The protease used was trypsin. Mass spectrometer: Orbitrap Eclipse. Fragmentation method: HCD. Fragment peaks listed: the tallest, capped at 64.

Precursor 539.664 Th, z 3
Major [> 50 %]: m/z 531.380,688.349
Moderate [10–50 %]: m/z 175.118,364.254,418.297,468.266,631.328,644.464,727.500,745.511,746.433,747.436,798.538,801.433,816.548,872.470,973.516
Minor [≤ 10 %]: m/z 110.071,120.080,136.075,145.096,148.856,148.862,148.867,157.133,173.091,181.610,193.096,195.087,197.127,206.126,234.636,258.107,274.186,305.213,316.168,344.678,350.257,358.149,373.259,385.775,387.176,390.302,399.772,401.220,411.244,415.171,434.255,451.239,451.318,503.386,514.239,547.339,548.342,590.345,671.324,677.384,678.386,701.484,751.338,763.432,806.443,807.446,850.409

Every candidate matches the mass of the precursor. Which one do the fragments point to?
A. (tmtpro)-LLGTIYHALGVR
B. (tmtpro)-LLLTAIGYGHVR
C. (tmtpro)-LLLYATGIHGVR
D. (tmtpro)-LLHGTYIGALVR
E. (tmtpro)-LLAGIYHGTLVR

The peptide is (tmtpro)-LLLTAIGYGHVR (B).

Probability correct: 0.99
Explained peaks:
175.12: y1
274.19: y2
411.24: y3
206.13: y3^2+
468.27: y4
234.64: y4^2+
631.33: y5
316.17: y5^2+
688.35: y6
344.68: y6^2+
801.43: y7
401.22: y7^2+
872.47: y8
973.52: y9
418.30: b1
531.38: b2
644.46: b3
745.51: b4
816.55: b5
451.24: y4-NH3
671.32: y6-NH3
727.50: b4-H2O
798.54: b5-H2O
390.30: a1
503.39: a2
145.10: int(TA-CO)
173.09: int(TA)
195.09: int(GH)
358.15: int(YGH)
415.17: int(GYGH)
110.07: immonium H
136.08: immonium Y
305.21: whole tag